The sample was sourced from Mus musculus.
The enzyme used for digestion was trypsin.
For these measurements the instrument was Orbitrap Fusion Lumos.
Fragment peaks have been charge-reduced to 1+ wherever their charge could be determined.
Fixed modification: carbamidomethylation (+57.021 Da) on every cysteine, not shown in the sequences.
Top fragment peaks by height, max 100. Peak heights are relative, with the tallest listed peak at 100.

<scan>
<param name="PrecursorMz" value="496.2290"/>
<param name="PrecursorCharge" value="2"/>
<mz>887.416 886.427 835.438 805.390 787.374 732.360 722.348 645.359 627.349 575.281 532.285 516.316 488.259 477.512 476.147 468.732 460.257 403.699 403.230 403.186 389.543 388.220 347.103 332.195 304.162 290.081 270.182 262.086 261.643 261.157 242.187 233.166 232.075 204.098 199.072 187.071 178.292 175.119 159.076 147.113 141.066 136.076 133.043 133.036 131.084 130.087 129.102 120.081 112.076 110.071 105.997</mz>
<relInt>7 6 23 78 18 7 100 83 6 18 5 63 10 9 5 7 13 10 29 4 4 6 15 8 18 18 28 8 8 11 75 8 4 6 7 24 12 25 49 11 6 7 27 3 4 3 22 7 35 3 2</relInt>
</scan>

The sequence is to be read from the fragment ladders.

Neutral precursor mass: 990.443 Da, from m/z 496.2290 at charge 2+.

Starting from water plus a proton (19.018), the y series reads from the C-terminus:
y1 175.119: +156.101 = R
y2 304.162: +129.043 = E
y3 403.230: +99.068 = V
y4 516.316: +113.086 = L/I
y5 645.359: +129.043 = E
y6 805.390: +160.031 = C(+57.02)
From the last y ion to the whole peptide (MH+): 186.06 = a gap that fits W, or A + D, or E + G (order open)

The b-ion series, read from the N-terminus, with a start of 1.007 (one proton):
b(n) 187.071: +186.064 = a gap that fits W, or A + D, or E + G (order open)
b(n) 347.103: +160.032 = C(+57.02)
b(n) 476.147: +129.044 = E

That gives (186.064 Da)CELVER; these steps do not settle the rest. Each L may be isoleucine.

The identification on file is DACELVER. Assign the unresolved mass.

DA accounts for the 186.064 gap (calc. 186.064).
The whole peptide comes to 990.444 Da, against 990.443 measured.

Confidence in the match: very strong
Peak identities: imm(C(cam)) at 133.04 | a2 at 159.08 | y1 at 175.12 | b2 at 187.07 | AC internal at 232.08 | CE-CO internal at 262.09 | CE internal at 290.08 | y2 at 304.16 | b3 at 347.10 | y3 at 403.23 | b4 at 476.15 | y4 at 516.32 | y5-H2O at 627.35 | y5 at 645.36 | y6-H2O at 787.37 | y6 at 805.39